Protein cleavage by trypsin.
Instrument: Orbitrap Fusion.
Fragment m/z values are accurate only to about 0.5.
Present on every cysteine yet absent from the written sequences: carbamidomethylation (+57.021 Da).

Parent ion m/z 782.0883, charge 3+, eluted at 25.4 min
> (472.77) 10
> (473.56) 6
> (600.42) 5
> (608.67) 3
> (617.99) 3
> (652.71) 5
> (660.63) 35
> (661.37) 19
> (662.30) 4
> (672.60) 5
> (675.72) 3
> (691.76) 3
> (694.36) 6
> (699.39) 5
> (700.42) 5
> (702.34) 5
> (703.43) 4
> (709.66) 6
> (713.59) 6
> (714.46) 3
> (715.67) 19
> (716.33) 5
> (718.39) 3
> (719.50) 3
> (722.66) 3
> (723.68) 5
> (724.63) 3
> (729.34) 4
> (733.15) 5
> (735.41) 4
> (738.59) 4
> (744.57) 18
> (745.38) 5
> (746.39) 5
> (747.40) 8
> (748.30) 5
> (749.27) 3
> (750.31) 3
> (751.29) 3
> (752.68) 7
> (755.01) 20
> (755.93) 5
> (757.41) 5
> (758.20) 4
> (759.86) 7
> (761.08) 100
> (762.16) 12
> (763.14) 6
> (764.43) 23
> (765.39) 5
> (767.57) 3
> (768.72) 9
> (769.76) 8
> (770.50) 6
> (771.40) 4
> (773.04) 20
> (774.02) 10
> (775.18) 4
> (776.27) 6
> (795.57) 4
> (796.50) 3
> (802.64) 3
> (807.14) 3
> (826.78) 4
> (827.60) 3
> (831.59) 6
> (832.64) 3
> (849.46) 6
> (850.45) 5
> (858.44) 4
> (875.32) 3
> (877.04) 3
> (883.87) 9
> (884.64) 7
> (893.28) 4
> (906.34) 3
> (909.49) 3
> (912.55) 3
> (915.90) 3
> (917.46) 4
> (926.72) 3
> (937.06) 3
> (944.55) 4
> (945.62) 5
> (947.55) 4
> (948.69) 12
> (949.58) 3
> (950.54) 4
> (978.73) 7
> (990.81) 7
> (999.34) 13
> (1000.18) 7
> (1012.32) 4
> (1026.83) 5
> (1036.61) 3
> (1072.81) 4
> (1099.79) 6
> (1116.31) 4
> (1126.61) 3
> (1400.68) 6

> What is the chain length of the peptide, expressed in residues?
It contains 20 residues.

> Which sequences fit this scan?
LSM[+15.9949]TENVRPLQDLGQRPVFK
Probability: 99%
Other contenders: none found

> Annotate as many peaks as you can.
{"y8++": 472.77, "y17-H2O+++": 660.63, "y18+++": 715.67, "y19+++": 744.57, "y13-H2O++": 768.72, "y7": 831.59, "y7 M+1": 832.64, "y15++": 883.87, "y8": 944.55, "b8": 947.55, "y16++": 948.69, "y17++": 999.34, "b12": 1400.68}

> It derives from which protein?
Carbonic anhydrase 4 (CA4, A0A3Q2I8M1), residues 281 to 300.

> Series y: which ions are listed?
y7, y8, y15, y16, y17, y18 and y19.

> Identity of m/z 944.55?
m/z 944.55 is labelled y8, which refers to the last 8 residues (LGQRPVFK), charge 1+.